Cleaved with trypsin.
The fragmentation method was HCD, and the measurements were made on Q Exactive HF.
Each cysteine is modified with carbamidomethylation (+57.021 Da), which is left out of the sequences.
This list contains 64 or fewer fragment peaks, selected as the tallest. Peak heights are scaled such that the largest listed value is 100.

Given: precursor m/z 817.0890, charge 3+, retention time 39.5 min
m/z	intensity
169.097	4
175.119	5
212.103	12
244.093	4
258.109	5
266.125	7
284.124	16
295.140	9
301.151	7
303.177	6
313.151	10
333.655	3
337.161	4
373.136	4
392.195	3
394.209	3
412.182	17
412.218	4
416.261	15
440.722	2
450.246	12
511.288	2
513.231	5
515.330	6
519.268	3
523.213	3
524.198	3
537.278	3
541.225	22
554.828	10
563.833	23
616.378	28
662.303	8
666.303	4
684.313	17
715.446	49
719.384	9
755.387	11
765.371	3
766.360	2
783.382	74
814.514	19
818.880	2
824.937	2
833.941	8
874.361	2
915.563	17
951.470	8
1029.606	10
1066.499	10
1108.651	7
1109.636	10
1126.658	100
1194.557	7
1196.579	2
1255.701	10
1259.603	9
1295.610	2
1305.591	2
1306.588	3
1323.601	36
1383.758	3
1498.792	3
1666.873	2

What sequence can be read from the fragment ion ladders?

The uncharged mass of the precursor at m/z 817.0890 (3+) is 2448.245 Da.

Beginning at water plus a proton (19.018), read the y ions from the C-terminus:
y1 175.119: +156.101 = R
y2 303.177: +128.058 = Q
y3 416.261: +113.084 = L/I
y4 515.330: +99.069 = V
y5 616.378: +101.048 = T
y6 715.446: +99.068 = V
y7 814.514: +99.068 = V
y8 915.563: +101.049 = T
y9 1029.606: +114.043 = N
y10 1126.658: +97.052 = P
y11 1255.701: +129.043 = E
y12 1383.758: +128.057 = Q
y13 1498.792: +115.034 = D
y15 1666.873: +168.081 = a gap consistent with A + P
Delta (MH+ - last y): 782.38 = residues left unassigned

Reading the b ions from the N-terminus, with a proton (1.007) as the start:
b2 266.125: +265.118 = a gap consistent with H + Q
b3 337.161: +71.036 = A
b4 450.246: +113.085 = L/I
b5 537.278: +87.032 = S
b6 684.313: +147.035 = M(+15.99)
b7 783.382: +99.069 = V
b9 951.470: +168.088 = a gap consistent with A + P
b10 1066.499: +115.029 = D
b11 1194.557: +128.058 = Q
b12 1323.601: +129.044 = E

These singly charged ions give only part of the sequence: [265.118]ALSM(+15.99)V[168.088]DQEPNTVVTVLQR. Each L may be isoleucine.

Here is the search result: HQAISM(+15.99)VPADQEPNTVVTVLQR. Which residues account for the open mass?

- HQ: calculated 265.117, observed 265.118
- PA: calculated 168.090, observed 168.088
Total: 2448.243 Da calculated, 2448.245 Da from the precursor.

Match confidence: 0.99
Annotation:
169.10  int PA
175.12  y1
212.10  int PN
244.09  int DQ
258.11  int QE
266.13  b2
284.12  int PAD
295.14  int PNT-H2O
303.18  y2
313.15  int PNT
333.66  b6-H2O^2
337.16  b3
373.14  int DQE
392.20  b7^2
412.18  int PADQ
412.22  int PNTV
416.26  y3
440.72  b8^2
450.25  b4
511.29  int PNTVV
515.33  y4
519.27  b5-H2O
537.28  b5
541.23  int PADQE
554.83  y10-H2O^2
563.83  y10^2
616.38  y5
662.30  b12^2
666.30  b6-H2O
684.31  b6
715.45  y6
719.38  b7-CH4SO
755.39  a7
765.37  b7-H2O
766.36  b7-NH3
783.38  b7
814.51  y7
824.94  y15-H2O^2
833.94  y15^2
915.56  y8
951.47  b9
1029.61  y9
1066.50  b10
1108.65  y10-H2O
1109.64  y10-NH3
1126.66  y10
1194.56  b11
1255.70  y11
1259.60  b12-CH4SO
1295.61  a12
1305.59  b12-H2O
1306.59  b12-H2O 13C
1323.60  b12
1383.76  y12
1498.79  y13
1666.87  y15